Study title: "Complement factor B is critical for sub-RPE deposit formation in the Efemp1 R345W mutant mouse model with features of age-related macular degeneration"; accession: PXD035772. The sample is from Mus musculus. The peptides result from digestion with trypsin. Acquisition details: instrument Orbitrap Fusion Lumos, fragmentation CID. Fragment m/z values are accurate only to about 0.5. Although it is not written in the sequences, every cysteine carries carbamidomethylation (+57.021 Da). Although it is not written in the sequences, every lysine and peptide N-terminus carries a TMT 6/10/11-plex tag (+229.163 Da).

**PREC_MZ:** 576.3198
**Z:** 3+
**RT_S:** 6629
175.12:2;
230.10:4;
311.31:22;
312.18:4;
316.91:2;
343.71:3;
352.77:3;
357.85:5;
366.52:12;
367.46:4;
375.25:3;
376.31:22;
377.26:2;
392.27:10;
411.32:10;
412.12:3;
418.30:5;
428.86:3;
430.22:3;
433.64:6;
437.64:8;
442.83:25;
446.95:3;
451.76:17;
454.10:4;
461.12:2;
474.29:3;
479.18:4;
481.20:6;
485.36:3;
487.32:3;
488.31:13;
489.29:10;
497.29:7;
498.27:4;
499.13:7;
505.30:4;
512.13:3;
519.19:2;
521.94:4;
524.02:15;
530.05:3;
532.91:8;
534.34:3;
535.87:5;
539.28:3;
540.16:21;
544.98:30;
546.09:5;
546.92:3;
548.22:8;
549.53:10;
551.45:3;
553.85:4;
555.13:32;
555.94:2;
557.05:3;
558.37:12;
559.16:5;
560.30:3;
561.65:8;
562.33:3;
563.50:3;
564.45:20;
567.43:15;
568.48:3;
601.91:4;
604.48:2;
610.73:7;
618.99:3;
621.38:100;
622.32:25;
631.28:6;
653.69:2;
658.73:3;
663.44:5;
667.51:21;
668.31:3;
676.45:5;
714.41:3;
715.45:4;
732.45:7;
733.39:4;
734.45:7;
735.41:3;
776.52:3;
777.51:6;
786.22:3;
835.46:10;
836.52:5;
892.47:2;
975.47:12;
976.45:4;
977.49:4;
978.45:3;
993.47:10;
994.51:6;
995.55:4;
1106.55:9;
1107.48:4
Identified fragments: 175.12: y1 +R; 411.32: y3 +VH; 621.38: y5 +PL; 311.31: y5^2; 734.45: y6 +L; 835.46: y7 +T; 418.30: y7^2; 366.52: y9^3 +TC; 430.22: b2 +SL; 487.32: b3 +G; 631.28: b5 +SG; 732.45: b6 +T; 892.47: b7 +C; 993.47: b8 +T; 1106.55: b9 +L; 714.41: b6-H2O; 437.64: b7-H2O^2; 975.47: b8-H2O; 488.31: b8-H2O^2; 544.98: b9-H2O^2; 622.32: y5 13C; 733.39: b6 13C; 735.41: y6 13C; 836.52: y7 13C; 976.45: b8-H2O 13C; 994.51: b8 13C; 1107.48: b9 13C
Candidate sequences:
#1 SLGSGTCTLPLVHR, probability 0.99
Modifications: only the fixed ones | Intensity explained: 41% | Cleavages seen: 9 of 13 | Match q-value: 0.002 | Species: Mus musculus | Neutral mass: 1725.938 Da